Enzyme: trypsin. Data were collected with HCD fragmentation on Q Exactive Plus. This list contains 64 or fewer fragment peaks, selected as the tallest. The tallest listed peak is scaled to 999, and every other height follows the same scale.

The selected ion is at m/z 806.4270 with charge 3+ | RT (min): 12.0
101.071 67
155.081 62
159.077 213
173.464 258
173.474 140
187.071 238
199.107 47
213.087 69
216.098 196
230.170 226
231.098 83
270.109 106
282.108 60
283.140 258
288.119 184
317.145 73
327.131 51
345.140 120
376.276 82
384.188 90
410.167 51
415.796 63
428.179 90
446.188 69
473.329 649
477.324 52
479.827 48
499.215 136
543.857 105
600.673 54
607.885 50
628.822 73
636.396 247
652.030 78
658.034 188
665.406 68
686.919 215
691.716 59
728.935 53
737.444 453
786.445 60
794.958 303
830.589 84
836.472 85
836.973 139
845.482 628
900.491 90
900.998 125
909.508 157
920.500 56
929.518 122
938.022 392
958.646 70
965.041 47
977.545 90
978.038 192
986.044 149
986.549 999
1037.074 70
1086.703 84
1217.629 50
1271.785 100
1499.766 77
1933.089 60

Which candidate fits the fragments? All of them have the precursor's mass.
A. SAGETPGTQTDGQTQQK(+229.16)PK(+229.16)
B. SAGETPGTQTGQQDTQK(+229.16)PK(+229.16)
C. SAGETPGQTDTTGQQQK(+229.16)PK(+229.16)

C, i.e. SAGETPGQTDTTGQQQK(+229.16)PK(+229.16). Number of matched b and y ions: 18 for A, 15 for B and 23 for C.

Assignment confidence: 99%
Identified fragments: 101.071 (imm Q), 155.081 (int PG), 159.077 (b2), 187.071 (int GE), 199.107 (int TP), 213.087 (int ET-H2O), 216.098 (b3), 230.170 (tag ion), 231.098 (int ET), 270.109 (int GET-H2O), 283.140 (int PGQ), 288.119 (int GET), 317.145 (a4), 327.131 (b4-H2O), 345.140 (b4), 376.276 (y1), 384.188 (int TPGQ), 415.796 (y3^2), 428.179 (b5-H2O), 446.188 (b5), 473.329 (y2), 479.827 (y4^2), 499.215 (int PGQTD), 543.857 (y5^2), 607.885 (y6^2), 636.396 (y7^2), 686.919 (y8^2), 728.935 (y9-NH3^2), 737.444 (y9^2), 786.445 (y10-NH3^2), 794.958 (y10^2), 830.589 (y3), 836.472 (y11-H2O^2), 836.973 (y11-NH3^2), 845.482 (y11^2), 900.998 (y12-NH3^2), 909.508 (y12^2), 938.022 (y13^2), 958.646 (y4), 977.545 (y14-H2O^2), 978.038 (y14-NH3^2), 986.549 (y14^2), 1037.074 (y15^2), 1086.703 (y5), 1271.785 (y7)